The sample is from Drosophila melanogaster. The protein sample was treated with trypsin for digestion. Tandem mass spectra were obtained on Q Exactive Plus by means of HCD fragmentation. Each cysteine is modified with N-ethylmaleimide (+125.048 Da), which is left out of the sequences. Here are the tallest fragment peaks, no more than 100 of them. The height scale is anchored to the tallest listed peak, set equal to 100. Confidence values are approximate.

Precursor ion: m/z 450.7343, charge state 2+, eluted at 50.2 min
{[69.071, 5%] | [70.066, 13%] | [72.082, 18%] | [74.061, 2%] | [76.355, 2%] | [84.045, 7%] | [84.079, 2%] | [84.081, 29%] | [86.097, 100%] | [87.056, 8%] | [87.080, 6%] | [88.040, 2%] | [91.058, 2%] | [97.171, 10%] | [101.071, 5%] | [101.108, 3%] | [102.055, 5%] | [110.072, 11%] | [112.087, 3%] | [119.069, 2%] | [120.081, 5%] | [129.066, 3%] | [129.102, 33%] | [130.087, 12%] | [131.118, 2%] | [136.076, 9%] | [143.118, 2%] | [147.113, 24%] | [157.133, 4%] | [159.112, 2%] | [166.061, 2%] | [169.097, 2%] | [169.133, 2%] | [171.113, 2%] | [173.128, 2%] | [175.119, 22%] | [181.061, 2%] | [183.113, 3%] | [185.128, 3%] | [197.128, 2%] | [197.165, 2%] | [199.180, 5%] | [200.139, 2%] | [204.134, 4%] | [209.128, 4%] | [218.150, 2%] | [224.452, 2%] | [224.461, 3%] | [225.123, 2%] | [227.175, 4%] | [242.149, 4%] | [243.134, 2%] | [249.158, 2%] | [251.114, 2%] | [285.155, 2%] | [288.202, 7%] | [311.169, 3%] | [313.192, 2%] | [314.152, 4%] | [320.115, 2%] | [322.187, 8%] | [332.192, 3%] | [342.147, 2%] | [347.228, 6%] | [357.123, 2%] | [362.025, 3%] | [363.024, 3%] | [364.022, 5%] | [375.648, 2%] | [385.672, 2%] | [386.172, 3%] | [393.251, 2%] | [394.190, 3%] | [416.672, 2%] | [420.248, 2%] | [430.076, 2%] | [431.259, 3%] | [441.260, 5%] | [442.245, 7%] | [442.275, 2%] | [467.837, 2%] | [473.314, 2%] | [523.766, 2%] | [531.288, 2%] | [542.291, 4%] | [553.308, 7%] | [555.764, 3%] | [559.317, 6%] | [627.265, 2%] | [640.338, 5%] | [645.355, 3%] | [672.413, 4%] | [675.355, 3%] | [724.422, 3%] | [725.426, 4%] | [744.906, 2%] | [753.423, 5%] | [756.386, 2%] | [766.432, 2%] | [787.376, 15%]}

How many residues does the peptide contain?
Length: 7 residues.

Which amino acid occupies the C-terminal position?
Lysine, i.e. K.

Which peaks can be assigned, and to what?
y1+ 147.113 | y2+ 204.134 | y3+ 332.192 | y4+ 431.259 | y5+ 559.317 | y6+ 787.376 | y6++ 394.190 | b2+ 342.147 | y1-H2O+ 129.102 | y1-NH3+ 130.087 | y5-NH3+ 542.291 | a2+ 314.152 | internal VQG 285.155 | Imm-V 72.082 | Imm-Q-NH3 84.045 | Imm-K-NH3 84.081 | Imm-L/I 86.097 | Imm-Q 101.071 | Imm-K 101.108

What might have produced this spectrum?
ICQVQGK (prob. 99%)

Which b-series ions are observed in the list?
b2.